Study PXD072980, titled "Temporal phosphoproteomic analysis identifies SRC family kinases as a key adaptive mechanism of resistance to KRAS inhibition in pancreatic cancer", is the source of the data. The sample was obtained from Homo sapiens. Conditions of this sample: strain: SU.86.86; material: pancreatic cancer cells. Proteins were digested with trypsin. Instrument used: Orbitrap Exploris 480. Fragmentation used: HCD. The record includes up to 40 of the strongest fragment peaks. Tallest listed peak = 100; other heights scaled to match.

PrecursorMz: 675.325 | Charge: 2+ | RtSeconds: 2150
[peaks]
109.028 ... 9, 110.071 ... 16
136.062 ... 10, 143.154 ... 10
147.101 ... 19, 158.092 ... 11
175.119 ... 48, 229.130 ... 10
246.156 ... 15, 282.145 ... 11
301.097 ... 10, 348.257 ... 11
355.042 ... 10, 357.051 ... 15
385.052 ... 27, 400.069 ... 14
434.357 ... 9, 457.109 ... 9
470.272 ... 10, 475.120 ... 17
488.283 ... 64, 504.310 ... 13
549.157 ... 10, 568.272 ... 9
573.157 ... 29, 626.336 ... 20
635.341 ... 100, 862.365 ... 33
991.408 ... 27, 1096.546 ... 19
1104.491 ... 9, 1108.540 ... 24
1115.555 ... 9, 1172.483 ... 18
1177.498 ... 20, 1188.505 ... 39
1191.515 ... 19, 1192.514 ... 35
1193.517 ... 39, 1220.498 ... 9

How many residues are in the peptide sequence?
It has 8 residues.

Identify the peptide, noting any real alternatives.
[+304.2071]-AQY[+79.9663]DELAR (firm, 99%)

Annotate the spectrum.
y4+ 488.283, y1+ 175.119, b4+ 862.365, b5+ 991.408, prec-H3PO4++ 626.336, y2+ 246.156, b2+ 504.310, y1-NH3+ 158.092, a1+ 348.257, y4-H2O+ 470.272, y2-NH3+ 229.130, b6+ 1104.491

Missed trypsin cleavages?
No.

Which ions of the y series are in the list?
y1, y2 and y4.

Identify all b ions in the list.
b2, b4, b5 and b6.